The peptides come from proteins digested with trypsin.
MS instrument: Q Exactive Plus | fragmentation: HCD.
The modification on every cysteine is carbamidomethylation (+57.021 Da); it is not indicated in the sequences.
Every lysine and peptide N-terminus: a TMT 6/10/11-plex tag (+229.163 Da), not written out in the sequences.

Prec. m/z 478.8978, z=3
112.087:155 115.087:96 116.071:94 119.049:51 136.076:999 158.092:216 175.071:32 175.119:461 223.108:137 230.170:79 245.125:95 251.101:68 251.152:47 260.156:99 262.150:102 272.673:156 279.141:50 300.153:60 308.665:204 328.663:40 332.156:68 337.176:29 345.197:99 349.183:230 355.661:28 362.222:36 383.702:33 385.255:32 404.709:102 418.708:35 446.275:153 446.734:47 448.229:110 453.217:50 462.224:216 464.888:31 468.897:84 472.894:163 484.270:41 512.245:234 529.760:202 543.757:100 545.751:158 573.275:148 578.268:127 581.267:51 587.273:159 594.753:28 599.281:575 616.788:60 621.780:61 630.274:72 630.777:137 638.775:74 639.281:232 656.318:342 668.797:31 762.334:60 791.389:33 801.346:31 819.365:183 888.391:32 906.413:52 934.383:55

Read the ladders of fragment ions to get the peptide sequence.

The neutral mass calculated from the precursor m/z 478.8978 and charge 3+ is 1433.672 Da.

y ladder from the C-terminus, baseline water + proton = 19.018:
y1 175.119: +156.101 = R
y2 262.150: +87.031 = S
y3 349.183: +87.033 = S
y4 512.245: +163.062 = Y
y5 599.281: +87.036 = S
y6 762.334: +163.053 = Y
y7 819.365: +57.031 = G
y8 934.383: +115.018 = D
From the last y ion to the whole peptide (MH+): 500.30 = a gap that may be D + R, after taking off the terminal +229.16 (this step gives no order)

From these steps alone: [500.30]DGYSYSSR.

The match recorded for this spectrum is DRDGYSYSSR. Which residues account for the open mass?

[+229.1629]-DR accounts for the 500.30 gap (calc. 500.291).
Peptide mass: 1433.674 Da (calculated).

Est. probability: 99%
Ions assigned: imm. R-NH3 = 112.09; imm. Y = 136.08; y1-NH3 = 158.09; internal-SS = 175.07; y1 = 175.12; internal-YS-CO = 223.11; tag ion = 230.17; y2-NH3 = 245.13; internal-YS = 251.10; b2^2 = 251.15; y2 = 262.15; b3-NH3^2 = 300.15; b3^2 = 308.67; b4-NH3^2 = 328.66; y3-NH3 = 332.16; b4^2 = 337.18; b1 = 345.20; y3 = 349.18; b5^2 = 418.71; b6-H2O^2 = 453.22; b6^2 = 462.22; precursor-H2O^3 = 472.89; b2-NH3 = 484.27; y4 = 512.25; b7^2 = 543.76; y9^2 = 545.75; b8-H2O^2 = 578.27; y5-H2O = 581.27; b8^2 = 587.27; y5 = 599.28; b9-H2O^2 = 621.78; b4-NH3 = 656.32; y6 = 762.33; y7-H2O = 801.35; y7 = 819.37; b6-NH3 = 906.41; y8 = 934.38